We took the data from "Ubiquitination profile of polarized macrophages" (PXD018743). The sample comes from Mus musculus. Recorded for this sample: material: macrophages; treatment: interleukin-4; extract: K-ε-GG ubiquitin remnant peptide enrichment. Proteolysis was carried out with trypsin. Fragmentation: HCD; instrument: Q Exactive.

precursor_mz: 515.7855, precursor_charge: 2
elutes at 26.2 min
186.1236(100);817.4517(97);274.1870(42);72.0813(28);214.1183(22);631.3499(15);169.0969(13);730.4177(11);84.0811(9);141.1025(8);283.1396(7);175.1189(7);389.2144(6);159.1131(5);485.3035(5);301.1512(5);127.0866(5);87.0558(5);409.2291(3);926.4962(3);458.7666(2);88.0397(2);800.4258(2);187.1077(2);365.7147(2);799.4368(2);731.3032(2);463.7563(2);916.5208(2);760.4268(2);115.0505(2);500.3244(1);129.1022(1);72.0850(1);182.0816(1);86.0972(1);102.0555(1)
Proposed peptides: {"NVSVK[GG]DVR": "99%"}
PTMs: a diglycine remnant of ubiquitin on K5
Chemical formula: C42H75N15O15
Calculated mass: 1029.5567 Da
Protein: Elongation factor 1-alpha 1 (Eef1a1, P10126)
Residues: 314-321
Species: Mus musculus
Measured neutral mass: 1029.556 Da
Fragment matches: 72.0813 imm V | 87.0558 a1 | 88.0397 imm D | 159.1131 int VS-CO | 169.0969 int VS-H2O | 175.1189 y1 | 186.1236 a2 | 187.1077 int VS | 214.1183 b2 | 274.1870 y2 | 283.1396 b3-H2O | 301.1512 b3 | 365.7147 y5++ | 389.2144 y3 | 409.2291 y6++ | 458.7666 y7++ | 631.3499 y4 | 730.4177 y5 | 799.4368 y6-H2O | 800.4258 y6-NH3 | 817.4517 y6 | 916.5208 y7